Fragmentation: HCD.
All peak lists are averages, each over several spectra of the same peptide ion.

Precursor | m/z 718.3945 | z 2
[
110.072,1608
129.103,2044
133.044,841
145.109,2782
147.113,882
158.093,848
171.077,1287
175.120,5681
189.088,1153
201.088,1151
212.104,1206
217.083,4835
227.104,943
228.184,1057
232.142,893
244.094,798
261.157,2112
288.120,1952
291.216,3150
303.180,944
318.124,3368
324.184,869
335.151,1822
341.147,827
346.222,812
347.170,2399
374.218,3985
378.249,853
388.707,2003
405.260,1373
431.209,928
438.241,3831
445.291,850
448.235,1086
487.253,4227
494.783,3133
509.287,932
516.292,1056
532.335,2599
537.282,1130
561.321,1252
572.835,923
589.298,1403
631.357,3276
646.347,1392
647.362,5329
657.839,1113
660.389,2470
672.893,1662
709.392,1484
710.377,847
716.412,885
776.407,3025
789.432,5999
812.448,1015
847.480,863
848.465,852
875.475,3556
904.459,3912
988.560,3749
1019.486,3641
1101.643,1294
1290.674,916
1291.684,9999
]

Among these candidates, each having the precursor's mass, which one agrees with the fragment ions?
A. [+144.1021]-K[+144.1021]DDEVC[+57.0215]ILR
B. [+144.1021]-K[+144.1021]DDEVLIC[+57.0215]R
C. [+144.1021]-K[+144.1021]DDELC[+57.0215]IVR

It's B: [+144.1021]-K[+144.1021]DDEVLIC[+57.0215]R. A count of matched b and y ions gives 13 for A, 17 for B and 10 for C.

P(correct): 0.99
Fragment ions:
mz,ion
175.12,y1
335.15,y2
448.24,y3
561.32,y4
660.39,y5
789.43,y6
904.46,y7
1019.49,y8
532.34,b2
647.36,b3
776.41,b4
388.71,b4^2+
875.48,b5
438.24,b5^2+
988.56,b6
494.78,b6^2+
1101.64,b7
158.09,y1-NH3
318.12,y2-NH3
431.21,y3-NH3
847.48,a5
709.39,p-H2O^2+
133.04,imm C(cam)
145.11,whole tag